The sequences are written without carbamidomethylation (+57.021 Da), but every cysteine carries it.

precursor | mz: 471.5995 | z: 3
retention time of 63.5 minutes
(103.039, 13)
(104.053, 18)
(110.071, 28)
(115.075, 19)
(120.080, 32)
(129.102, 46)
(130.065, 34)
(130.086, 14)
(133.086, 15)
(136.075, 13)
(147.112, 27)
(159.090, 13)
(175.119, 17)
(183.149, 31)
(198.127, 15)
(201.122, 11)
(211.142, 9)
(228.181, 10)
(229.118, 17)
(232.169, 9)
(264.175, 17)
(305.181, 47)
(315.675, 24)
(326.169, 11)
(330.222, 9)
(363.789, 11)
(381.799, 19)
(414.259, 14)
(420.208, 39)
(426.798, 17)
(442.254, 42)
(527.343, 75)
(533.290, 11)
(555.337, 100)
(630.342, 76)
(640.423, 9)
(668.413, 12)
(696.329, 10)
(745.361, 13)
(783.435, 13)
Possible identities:
1. RVWIIDPIDGTK | very strong
Modifications: none
Elemental formula: C65H105N17O18
Calculated mass: 1411.7823 Da
Error: -4.0 ppm
Bonds covered: 7 of 11
Protein: Putative Inositol-phosphate phosphatase (NITMOv2_4820, A0A0K2GJQ6)
Protein positions: 80-91
Species: Nitrospira moscoviensis
Measured neutral mass: 1411.777 Da
Residues the ladder does not order: R1-W3, I5-D6, G10-T11
Assignments: b2-NH3++ at 120.080, y1-H2O at 129.102, y1-NH3 at 130.086, y1 at 147.112, immonium W at 159.090, int PI-CO at 183.149, int ID-CO at 201.122, int PI at 211.142, a2 at 228.181, int ID at 229.118, y3 at 305.181, y6++ at 315.675, int IDP at 326.169, a3 at 414.259, y4 at 420.208, b3 at 442.254, a4 at 527.343, y5 at 533.290, b4 at 555.337, y6 at 630.342

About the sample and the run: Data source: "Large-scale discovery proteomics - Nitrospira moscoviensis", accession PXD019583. Material from Nitrospira moscoviensis was analysed. Recorded for this sample: run type: fraction series; strain: M-1; genome: NZ_CP011801.1; material: cells; medium: NOB mineral salts medium with nitrite; setting: membrane bioreactor, steady state; extract: soluble protein fraction, high pH reversed-phase fractionated; fraction: high pH fraction 6. Protease used: trypsin. The experiment used Q Exactive as its mass spectrometer.